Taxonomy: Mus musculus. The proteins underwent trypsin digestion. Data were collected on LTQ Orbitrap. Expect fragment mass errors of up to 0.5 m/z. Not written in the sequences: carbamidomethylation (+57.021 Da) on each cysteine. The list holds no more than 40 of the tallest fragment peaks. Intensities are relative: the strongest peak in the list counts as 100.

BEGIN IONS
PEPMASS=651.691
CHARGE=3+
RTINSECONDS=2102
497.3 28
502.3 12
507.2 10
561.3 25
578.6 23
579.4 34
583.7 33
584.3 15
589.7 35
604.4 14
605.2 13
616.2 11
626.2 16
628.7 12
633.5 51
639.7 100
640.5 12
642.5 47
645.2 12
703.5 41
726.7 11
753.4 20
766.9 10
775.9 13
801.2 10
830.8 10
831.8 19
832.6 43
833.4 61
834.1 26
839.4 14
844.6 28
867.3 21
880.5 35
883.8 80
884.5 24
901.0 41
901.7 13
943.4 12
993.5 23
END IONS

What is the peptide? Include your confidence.
LR[Label:13C(6)]PQTYDLQESNVHLK[Label:13C(6)]
Assignment confidence: 99%
Other contenders: none close

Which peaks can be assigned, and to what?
{"b8++": 497.3, "y4": 502.3, "b9++": 561.3, "b10++": 626.2, "y6": 703.5, "b12++": 726.7, "b13++": 775.9, "y7": 832.6, "y14++": 839.4, "b14++": 844.6, "b7": 880.5, "b15++": 901.0, "b8": 993.5}

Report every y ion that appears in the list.
y4, y6, y7 and y14.

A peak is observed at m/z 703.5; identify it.
m/z 703.5 = y6; the last 6 residues (SNVHLK), charge 1+.